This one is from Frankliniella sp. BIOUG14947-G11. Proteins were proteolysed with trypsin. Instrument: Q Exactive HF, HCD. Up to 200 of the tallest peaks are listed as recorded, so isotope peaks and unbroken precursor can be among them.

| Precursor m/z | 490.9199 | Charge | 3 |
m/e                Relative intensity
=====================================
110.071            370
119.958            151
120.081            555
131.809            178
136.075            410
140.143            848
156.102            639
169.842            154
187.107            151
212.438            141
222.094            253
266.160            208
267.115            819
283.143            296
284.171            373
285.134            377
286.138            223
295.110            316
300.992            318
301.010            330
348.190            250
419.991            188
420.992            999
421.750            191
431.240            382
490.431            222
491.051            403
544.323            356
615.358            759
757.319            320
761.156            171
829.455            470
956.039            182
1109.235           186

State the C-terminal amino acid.
The residue is lysine (K).

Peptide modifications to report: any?
Yes (lactylation on K4).

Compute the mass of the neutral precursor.
The expression (m/z − 1.00728) × 3 evaluates to 1469.738 Da.

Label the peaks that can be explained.
284.171 = y2 +HK | 431.240 = y3 +F | 544.323 = y4 +I | 615.358 = y5 +A | 829.455 = y7 +DV | 295.110 = b2 +MY | 757.319 = b5 +FK(+72.02)D | 266.160 = y2-18 | 267.115 = a2 | 285.134 = FH internal | 286.138 = DVA internal | 348.190 = FK(+72.02) internal | 110.071 = Imm-H | 120.081 = Imm-F | 136.075 = Imm-Y

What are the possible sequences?
MYFK(+72.02)DVAIFHK - 0.90

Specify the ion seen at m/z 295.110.
m/z 295.110 is labelled b2, which refers to the first 2 residues (MY), charge 1+.

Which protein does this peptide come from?
Allergen Cr-PI-like (LOC113204018, A0A6J1S6G5, Frankliniella occidentalis), residues 690 to 700.

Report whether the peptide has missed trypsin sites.
No site was missed.

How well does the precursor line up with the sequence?
Taking 490.9198 as the calculated m/z, the error equals +0.1 ppm.